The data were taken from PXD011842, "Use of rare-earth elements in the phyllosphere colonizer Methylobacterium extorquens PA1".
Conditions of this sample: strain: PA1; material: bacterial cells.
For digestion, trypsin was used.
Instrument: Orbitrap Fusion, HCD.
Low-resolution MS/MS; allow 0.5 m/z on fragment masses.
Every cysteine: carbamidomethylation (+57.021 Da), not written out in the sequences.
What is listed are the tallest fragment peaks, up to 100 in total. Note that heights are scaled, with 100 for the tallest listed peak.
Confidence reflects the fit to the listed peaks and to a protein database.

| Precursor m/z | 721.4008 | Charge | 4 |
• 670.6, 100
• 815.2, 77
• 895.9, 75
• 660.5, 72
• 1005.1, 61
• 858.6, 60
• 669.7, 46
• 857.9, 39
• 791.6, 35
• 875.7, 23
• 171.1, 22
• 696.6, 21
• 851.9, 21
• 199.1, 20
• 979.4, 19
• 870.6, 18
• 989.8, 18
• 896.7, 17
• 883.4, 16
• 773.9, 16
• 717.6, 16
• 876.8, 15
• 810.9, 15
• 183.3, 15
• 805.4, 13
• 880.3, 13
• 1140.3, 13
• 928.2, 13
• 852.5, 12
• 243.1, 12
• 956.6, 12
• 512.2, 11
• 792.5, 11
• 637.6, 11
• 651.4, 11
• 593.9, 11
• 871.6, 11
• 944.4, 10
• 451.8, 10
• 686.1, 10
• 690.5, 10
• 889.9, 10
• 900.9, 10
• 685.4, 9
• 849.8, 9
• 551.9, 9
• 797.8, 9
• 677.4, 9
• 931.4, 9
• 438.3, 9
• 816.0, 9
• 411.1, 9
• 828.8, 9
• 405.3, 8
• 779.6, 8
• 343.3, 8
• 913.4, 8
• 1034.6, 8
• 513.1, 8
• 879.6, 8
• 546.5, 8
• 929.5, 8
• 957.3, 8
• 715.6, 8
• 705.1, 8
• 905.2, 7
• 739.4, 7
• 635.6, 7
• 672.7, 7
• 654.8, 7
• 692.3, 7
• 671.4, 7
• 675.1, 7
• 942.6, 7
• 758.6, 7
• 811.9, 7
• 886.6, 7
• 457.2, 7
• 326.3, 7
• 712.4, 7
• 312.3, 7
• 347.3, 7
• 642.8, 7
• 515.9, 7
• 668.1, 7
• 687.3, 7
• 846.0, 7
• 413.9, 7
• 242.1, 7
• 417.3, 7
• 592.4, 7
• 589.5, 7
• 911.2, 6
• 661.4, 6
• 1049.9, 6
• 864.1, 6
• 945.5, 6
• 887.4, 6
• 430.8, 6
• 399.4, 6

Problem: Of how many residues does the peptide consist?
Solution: Length: 28 residues.

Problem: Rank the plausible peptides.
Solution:
1) TPIEAPEHPPGSFANVVDKVKPGVVAVK: 0.98

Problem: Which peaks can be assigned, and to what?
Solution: y7 at 669.7, y8 +K at 797.8, y20^2+ at 1005.1, y23^3+ +PEH at 791.6, y24^3+ +A at 815.2, y26^3+ +IE at 895.9, y27^3+ +P at 928.2, b2 +TP at 199.1, b3 +I at 312.3, b5 +EA at 512.2, b8 +PEH at 875.7, b8^2+ at 438.3, y8-H2O at 779.6, b8 M+1 at 876.8